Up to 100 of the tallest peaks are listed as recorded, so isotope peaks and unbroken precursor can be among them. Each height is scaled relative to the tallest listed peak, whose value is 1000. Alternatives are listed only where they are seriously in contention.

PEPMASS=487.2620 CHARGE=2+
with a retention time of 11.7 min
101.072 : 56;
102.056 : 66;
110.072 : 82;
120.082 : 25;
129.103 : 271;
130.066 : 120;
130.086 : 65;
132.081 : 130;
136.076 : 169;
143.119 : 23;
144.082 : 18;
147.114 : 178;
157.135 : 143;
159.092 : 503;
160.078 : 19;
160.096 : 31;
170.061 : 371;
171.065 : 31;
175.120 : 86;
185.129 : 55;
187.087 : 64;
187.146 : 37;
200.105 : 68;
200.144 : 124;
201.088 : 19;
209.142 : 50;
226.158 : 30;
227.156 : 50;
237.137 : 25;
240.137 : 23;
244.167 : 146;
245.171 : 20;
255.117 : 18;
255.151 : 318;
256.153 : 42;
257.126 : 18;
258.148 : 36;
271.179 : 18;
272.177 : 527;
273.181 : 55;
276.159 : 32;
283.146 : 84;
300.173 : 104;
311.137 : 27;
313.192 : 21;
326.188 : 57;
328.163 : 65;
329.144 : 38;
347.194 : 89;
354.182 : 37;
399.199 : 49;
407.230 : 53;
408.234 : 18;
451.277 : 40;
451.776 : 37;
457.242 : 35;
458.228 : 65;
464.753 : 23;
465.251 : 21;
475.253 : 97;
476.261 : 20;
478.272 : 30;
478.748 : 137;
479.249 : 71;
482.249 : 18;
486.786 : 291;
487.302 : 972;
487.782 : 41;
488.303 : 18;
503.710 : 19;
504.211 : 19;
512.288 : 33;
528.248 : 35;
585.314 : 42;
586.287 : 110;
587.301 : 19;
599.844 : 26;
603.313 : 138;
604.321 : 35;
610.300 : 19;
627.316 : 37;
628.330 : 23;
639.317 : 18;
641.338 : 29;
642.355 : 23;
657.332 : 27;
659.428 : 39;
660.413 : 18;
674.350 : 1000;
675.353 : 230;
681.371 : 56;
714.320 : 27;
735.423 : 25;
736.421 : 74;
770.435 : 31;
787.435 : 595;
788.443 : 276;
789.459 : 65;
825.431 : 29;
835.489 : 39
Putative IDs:
1. WLAQQAEK, probability 99%
Molecular formula: C44H68N12O13
Backbone bonds with an ion: 7 of 7
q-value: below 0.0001
Source protein: Protein FixC (DEACI_2543, A0A8S0VXG4)
Position in protein: 111-118
Measured neutral mass: 972.509 Da
Residues the ladder does not order: none
Annotation: 147.114 is y1+ | 276.159 is y2+ | 347.194 is y3+ | 475.253 is y4+ | 603.313 is y5+ | 674.350 is y6+ | 787.435 is y7+ | 300.173 is b2+ | 129.103 is y1-H2O+ | 130.086 is y1-NH3+ | 258.148 is y2-H2O+ | 457.242 is y4-H2O+ | 458.228 is y4-NH3+ | 586.287 is y5-NH3+ | 610.300 is b5-NH3+ | 272.177 is a2+ | 478.748 is prec-NH3++ | 157.135 is int LA-CO | 185.129 is int LA | 200.105 is int AQ | 201.088 is int AE | 257.126 is int QQ | 313.192 is int LAQ | 328.163 is int AQQ | 399.199 is int AQQA | 101.072 is immonium Q | 102.056 is immonium E | 159.092 is immonium W | 160.096 is immonium W M+1 | 273.181 is a2+ M+1 | 479.249 is prec-NH3++ M+1 | 604.321 is y5+ M+1 | 675.353 is y6+ M+1 | 788.443 is y7+ M+1

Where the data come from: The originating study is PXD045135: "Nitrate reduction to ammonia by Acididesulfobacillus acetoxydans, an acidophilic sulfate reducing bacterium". Organism: Acididesulfobacillus acetoxydans. Experimental condition: strain: DSM 29876; material: cells; medium: anoxic basal medium with glycerol and yeast extract; time: mid-exponential phase; treatment: nitrate as electron acceptor (20 mM nitrate). The protease used was trypsin. The instrument was Orbitrap Exploris 480, and the fragmentation method was HCD.